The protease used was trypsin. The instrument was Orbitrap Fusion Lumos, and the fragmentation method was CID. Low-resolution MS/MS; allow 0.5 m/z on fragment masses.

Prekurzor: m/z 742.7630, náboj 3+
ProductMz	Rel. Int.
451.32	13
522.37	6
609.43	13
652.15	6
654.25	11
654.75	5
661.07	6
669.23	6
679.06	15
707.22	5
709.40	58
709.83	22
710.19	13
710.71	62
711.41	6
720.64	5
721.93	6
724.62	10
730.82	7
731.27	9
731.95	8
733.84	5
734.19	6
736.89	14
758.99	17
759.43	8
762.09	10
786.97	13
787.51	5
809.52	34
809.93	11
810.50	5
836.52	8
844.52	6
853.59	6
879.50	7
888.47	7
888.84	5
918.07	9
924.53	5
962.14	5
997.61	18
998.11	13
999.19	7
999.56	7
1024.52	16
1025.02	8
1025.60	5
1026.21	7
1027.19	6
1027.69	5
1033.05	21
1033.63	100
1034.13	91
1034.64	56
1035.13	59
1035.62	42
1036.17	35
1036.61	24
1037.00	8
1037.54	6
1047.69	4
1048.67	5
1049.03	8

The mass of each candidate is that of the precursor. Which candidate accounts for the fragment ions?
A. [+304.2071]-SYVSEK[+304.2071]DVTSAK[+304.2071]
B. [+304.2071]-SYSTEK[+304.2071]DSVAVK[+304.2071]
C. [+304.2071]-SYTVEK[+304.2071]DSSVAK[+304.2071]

Answer: A

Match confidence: very high, 99%
Fragment matches:
- y1, 451.32
- y2, 522.37
- y3, 609.43
- y4, 710.71
- y5, 809.52
- y6, 924.53
- y7^2, 679.06
- y9^2, 786.97
- y10^2, 836.52
- y11^2, 918.07
- b3, 654.25
- b7^2, 709.40
- b8^2, 758.99
- b9^2, 809.93
- b11^2, 888.47
- precursor-H2O^3, 736.89